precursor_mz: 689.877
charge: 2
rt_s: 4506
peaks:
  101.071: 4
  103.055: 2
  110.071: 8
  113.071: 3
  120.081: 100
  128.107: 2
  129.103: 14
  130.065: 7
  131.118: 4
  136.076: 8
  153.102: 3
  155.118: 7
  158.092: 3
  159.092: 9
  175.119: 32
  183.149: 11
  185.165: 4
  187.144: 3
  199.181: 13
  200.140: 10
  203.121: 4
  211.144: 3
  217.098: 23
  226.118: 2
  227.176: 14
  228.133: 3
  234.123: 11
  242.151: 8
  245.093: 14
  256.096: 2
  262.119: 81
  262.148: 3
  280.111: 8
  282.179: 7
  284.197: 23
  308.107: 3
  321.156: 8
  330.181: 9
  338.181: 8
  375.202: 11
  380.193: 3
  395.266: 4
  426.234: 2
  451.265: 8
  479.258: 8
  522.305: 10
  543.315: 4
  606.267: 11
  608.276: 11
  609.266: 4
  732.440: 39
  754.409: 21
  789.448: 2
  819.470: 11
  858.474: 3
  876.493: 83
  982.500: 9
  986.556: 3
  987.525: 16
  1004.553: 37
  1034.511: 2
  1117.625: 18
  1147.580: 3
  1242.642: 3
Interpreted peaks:
y(1)	175.119
y(2)	338.181
y(3)	451.265
y(4)	522.305
y(6)	732.440
y(7)	819.470
y(8)	876.493
y(9)	1004.553
y(10)	1117.625
b(2)	262.119
b(3)	375.202
y(1)-NH3	158.092
y(2)-NH3	321.156
y(8)-H2O	858.474
y(9)-NH3	987.525
b(2)-NH3	245.093
a(2)	234.123
internal PL-CO	183.149
internal NL-CO	200.140
internal PL	211.144
internal NL	228.133
internal LQ	242.151
internal PLA	282.179
internal PLAL	395.266
imm. Q	101.071
imm. F	120.081
imm. Y	136.076
Candidates:
#1 FNLQGSPLALYR	confident
Mods: none; Calculated mass: 1377.7405 Da; Explained intensity: 68%; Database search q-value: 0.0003; Source protein: Probable branched-chain-amino-acid aminotransferase (HYPDE_38178, N0BAM0); Residues the ladder does not order: F1-N2, P7-L8

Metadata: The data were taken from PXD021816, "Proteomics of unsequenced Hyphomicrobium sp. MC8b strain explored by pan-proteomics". The sample material stems from Hyphomicrobium sp. MC8b. Experimental condition: strain: MC8b; material: cells; medium: mineral minimal medium; time: exponential phase; genome: PRJEB40967. The digestion used trypsin. MS/MS acquired on Q Exactive HF.